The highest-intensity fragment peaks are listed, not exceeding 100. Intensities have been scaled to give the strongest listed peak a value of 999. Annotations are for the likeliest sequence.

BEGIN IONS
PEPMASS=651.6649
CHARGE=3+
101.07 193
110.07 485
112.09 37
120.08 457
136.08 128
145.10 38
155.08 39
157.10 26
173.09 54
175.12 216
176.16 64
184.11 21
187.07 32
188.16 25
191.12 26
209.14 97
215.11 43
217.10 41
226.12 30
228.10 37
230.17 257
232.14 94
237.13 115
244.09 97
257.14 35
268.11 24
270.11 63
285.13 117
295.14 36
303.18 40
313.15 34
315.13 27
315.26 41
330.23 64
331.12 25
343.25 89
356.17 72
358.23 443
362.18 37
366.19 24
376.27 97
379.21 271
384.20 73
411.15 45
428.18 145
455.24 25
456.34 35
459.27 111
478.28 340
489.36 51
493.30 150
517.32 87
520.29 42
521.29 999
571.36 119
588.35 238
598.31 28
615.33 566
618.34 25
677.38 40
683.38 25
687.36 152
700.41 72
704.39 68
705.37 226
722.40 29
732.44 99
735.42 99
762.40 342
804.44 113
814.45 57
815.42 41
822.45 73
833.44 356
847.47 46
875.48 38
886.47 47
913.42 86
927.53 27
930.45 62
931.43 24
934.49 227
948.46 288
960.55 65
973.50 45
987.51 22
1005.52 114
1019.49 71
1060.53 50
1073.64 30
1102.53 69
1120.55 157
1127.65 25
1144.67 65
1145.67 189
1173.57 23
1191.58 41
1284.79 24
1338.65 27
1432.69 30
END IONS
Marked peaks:
521.29  b2
615.33  y5
110.07  H immonium
120.08  F immonium
358.23  b1
833.44  b5
762.40  y6
478.28  y4
948.46  b6
379.21  y3
230.17  intact tag
934.49  y8
705.37  b4
175.12  y1
101.07  Q immonium
1120.55  b8
687.36  b4-18
493.30  a2
428.18  PSQD internal
136.08  Y immonium
285.13  FH internal
237.13  HV internal
1005.52  y9
209.14  HV-28 internal
244.09  QD internal
232.14  y2
384.20  FHV internal
356.17  AFH internal
1019.49  b7
1102.53  b8-18
330.23  a1
930.45  b6-18
173.09  AT internal
215.11  y2-17
1191.58  b9
815.42  b5-18
677.38  a4
155.08  AT-18 internal
145.10  AT-28 internal
362.18  y3-17
112.09  R-17 immonium
295.14  PSQ-18 internal
257.14  FH-28 internal
313.15  PSQ internal
187.07  DA internal
1432.69  y13
598.31  y5-17
1338.65  b10
315.13  QDA internal
618.34  b3
455.24  AFHV internal
331.12  SQD internal
931.43  b6-17
1173.57  b9-18
987.51  y9-18
Candidate: (+229.16)-QYPSQDATAFHVFGR
How sure: high, 99%
Mods: a TMT 6/10/11-plex tag on the N-terminus | Monoisotopic mass: 1951.9743 Da | Precursor mass error: -0.8 ppm | Protein match: 116 kDa U5 small nuclear ribonucleoprotein component (NEMVEDRAFT_v1g189775, A7SGZ8) | Measured neutral mass: 1951.973 Da | Order not fixed by the main ion series: none

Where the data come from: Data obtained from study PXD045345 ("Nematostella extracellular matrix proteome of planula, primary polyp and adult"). The sample was taken from Nematostella vectensis. Experimental condition: material: decellularized mesoglea (extracellular matrix). For digestion, trypsin was used. Measurements were performed with Q Exactive as the instrument.